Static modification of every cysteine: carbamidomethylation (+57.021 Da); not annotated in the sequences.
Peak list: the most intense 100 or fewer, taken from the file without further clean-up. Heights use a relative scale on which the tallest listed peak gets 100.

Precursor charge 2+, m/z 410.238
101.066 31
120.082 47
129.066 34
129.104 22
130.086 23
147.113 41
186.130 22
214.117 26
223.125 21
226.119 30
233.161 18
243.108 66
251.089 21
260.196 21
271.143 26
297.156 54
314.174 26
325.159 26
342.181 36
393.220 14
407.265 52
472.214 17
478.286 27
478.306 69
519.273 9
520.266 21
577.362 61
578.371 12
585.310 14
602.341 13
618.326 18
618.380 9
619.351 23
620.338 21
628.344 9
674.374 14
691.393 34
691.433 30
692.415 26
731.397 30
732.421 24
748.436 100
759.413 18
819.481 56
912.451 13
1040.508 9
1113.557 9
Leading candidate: AGNVAFLK
Assignment confidence: 0.99
Close rivals: nothing close
Formula: C38H62N10O10; Matched intensity: 48%; Bond coverage: 7 of 7
Peak annotations:
147.113 y1 +K
260.196 y2 +L
407.265 y3 +F
478.306 y4 +A
577.362 y5 +V
748.436 y7 +GN
129.066 b2 +AG
243.108 b3 +N
342.181 b4 +V
129.104 y1-H2O
130.086 y1-NH3
674.374 y6-NH3
731.397 y7-NH3
214.117 internal NV
120.082 Imm-F

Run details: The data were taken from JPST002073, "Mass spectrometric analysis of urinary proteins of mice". Source species: Mus musculus. Sample conditions: material: urine. Proteins were proteolysed with trypsin. What were the spectra measured on? TripleTOF 5600.